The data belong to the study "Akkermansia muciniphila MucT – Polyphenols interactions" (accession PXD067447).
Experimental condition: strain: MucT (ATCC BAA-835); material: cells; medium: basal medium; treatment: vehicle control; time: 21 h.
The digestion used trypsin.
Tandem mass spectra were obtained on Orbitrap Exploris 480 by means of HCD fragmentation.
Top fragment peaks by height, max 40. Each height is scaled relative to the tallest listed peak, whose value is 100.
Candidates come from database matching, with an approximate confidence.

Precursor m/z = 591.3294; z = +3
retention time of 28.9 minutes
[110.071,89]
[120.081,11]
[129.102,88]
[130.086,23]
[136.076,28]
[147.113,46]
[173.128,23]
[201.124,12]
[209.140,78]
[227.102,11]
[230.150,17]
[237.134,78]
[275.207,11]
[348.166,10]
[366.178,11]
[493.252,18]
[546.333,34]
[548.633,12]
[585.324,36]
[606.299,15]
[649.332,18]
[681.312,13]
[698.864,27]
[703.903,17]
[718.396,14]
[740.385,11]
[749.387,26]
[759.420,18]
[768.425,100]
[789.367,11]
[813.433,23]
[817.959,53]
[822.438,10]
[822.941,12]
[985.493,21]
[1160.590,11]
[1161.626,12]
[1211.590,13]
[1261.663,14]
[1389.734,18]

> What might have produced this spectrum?
1. HVEVTDAIREFVTKK (very strong, 99%)

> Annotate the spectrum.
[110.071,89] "imm H"
[120.081,11] "imm F"
[129.102,88] "y1-H2O"
[130.086,23] "y1-NH3"
[136.076,28] "?"
[147.113,46] "y1"
[173.128,23] "int. VT-CO"
[201.124,12] "int. VT"
[209.140,78] "a2"
[227.102,11] "?"
[230.150,17] "int. TK"
[237.134,78] "b2"
[275.207,11] "y2"
[348.166,10] "b3-H2O"
[366.178,11] "b3"
[493.252,18] "?"
[546.333,34] "y9^2"
[548.633,12] "?"
[585.324,36] "prec-H2O^3"
[606.299,15] "?"
[649.332,18] "b11^2"
[681.312,13] "?"
[698.864,27] "b12^2"
[703.903,17] "y12^2"
[718.396,14] "?"
[740.385,11] "b13-H2O^2"
[749.387,26] "b13^2"
[759.420,18] "y13-H2O^2"
[768.425,100] "y13^2"
[789.367,11] "?"
[813.433,23] "b14^2"
[817.959,53] "y14^2"
[822.438,10] "?"
[822.941,12] "?"
[985.493,21] "?"
[1160.590,11] "?"
[1161.626,12] "?"
[1211.590,13] "?"
[1261.663,14] "?"
[1389.734,18] "?"

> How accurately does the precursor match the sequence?
Referenced to the computed m/z of 591.3282, the error is +2.0 ppm.

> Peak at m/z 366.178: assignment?
m/z 366.178 represents b3, namely the first 3 residues (HVE), charge 1+.